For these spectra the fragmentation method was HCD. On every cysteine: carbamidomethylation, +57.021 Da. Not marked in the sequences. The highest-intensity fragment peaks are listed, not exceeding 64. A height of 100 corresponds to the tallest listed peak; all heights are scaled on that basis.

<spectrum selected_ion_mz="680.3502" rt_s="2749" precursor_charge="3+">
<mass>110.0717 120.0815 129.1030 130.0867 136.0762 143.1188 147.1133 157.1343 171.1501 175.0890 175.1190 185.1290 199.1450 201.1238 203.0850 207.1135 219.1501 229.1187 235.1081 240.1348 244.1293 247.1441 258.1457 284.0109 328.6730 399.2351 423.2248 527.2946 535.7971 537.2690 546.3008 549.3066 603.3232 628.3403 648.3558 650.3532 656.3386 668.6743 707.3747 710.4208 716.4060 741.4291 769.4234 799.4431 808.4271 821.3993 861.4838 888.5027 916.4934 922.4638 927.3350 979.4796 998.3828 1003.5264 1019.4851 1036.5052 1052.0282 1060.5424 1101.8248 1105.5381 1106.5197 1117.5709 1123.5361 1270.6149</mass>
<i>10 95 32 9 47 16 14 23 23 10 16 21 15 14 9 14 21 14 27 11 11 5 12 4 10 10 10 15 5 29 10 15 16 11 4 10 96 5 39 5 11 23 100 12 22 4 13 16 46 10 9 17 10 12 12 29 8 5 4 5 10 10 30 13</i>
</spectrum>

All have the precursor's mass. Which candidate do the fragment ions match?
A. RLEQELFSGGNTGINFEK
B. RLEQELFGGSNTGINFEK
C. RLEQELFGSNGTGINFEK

A: RLEQELFSGGNTGINFEK. Totals of matched b and y ions: 20 for A, 16 for B and 16 for C.

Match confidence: 99%
Interpreted peaks:
- imm F, 120.0815
- y1-H2O+, 129.1030
- y1-NH3+, 130.0867
- y1+, 147.1133
- internal-FS-CO, 207.1135
- internal-FS, 235.1081
- y2-H2O+, 258.1457
- b5++, 328.6730
- b3+, 399.2351
- y3+, 423.2248
- b4+, 527.2946
- y4+, 537.2690
- a5+, 628.3403
- y5+, 650.3532
- b5+, 656.3386
- y6+, 707.3747
- a6+, 741.4291
- b6+, 769.4234
- y7+, 808.4271
- a7+, 888.5027
- b7+, 916.4934
- y8+, 922.4638
- y9+, 979.4796
- b8+, 1003.5264
- y10-NH3+, 1019.4851
- y10+, 1036.5052
- b9+, 1060.5424
- y11-H2O+, 1105.5381
- y11-NH3+, 1106.5197
- b10+, 1117.5709
- y11+, 1123.5361
- y12+, 1270.6149